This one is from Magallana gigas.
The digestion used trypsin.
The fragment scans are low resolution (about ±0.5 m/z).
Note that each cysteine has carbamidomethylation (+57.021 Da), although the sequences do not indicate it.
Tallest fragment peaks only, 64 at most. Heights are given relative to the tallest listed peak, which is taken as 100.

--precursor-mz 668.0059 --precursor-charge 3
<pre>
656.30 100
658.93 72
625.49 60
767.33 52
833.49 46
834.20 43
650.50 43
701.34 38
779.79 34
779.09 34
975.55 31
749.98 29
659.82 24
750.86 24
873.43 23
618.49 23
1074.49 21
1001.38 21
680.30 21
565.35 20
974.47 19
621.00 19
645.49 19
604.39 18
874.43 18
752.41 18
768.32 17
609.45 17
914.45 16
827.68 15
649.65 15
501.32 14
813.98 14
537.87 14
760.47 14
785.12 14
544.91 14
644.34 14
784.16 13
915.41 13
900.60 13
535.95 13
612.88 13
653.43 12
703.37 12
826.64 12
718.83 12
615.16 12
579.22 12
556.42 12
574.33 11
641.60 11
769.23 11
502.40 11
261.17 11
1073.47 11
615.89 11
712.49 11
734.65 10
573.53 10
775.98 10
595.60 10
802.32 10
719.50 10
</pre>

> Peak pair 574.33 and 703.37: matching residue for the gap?
The difference is 129.04, which corresponds to glutamate (E), residue mass 129.04.

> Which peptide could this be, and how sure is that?
* LKNFAEGIGASFSTNNFGK - very strong, 99%

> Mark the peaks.
501.32 y9(2+) or b10(2+)
544.91 b11(2+)
565.35 y11(2+)
574.33 b5
579.22 y5
609.45 b12-H2O(2+)
618.49 b12(2+)
650.50 y13(2+)
680.30 y6
703.37 b6
712.49 b14(2+)
760.47 b15-H2O(2+) or b7
767.33 y7
768.32 y7 13C
826.64 b16(2+)
873.43 b8
914.45 y8
1001.38 y9

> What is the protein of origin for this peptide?
NAD(P)H oxidase (H2O2-forming) (CGI_10025370, K1REJ8), residues 728 to 746 (other genes whose proteins hold it: 3).